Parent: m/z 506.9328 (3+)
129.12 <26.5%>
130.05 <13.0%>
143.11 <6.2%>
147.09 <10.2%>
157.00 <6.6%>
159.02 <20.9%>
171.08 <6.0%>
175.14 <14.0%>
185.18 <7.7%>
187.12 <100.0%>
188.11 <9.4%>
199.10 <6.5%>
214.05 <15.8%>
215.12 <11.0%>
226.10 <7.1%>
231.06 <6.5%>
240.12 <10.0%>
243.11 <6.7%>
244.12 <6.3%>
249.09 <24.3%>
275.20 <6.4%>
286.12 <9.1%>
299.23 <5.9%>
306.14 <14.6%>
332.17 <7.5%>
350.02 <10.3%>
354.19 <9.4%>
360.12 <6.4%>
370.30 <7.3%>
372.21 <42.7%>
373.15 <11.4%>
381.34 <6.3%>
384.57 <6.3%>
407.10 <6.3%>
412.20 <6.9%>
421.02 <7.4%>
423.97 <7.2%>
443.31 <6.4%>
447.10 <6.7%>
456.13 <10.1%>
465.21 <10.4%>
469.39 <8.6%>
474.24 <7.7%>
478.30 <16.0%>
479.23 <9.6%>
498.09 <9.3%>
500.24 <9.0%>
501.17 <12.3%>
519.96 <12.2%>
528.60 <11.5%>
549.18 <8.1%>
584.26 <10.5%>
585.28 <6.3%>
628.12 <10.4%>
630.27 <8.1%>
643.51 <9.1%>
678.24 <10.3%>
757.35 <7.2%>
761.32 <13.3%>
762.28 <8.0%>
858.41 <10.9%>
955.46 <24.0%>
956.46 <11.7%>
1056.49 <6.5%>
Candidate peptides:
1. TLTM[Oxidation]TPTEQKPGAK (0.99)
Formula: C64H111N17O23S
Calculated monoisotopic mass: 1517.7759 Da
Precursor mass error: +0.4 ppm
Explained intensity: 40%
Source protein: Oligophrenin-1 (Ophn1, P0CAX5)
Location: 297-310
Protein's organism: Rattus norvegicus
Precursor neutral mass: 1517.777 Da
Residues whose order the peaks leave open: T1-M4, E8-Q9, G12-A13
Fragment matches: y1 +K = 147.09, y3 +GA = 275.20, y4 +P = 372.21, y5 +K = 500.24, y7 +EQ = 757.35, y8 +T = 858.41, y9 +P = 955.46, y9++ = 478.30, y10 +T = 1056.49, y1-H2O = 129.12, y4-H2O = 354.19, y7-H2O++ = 370.30, y9-H2O++ = 469.39, a2 = 187.12, y4 iso1 = 373.15, y9 iso1 = 956.46

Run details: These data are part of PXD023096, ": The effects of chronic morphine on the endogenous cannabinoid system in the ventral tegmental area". The biological material was derived from Rattus norvegicus. Experimental condition: strain: Sprague Dawley; material: ventral tegmental area tissue; extract: RIPA lysate, SDS-PAGE in-gel trypsin digest. The mass spectrometer was Orbitrap Fusion Lumos. Fragments were measured at unit resolution, so match them within 0.5 m/z.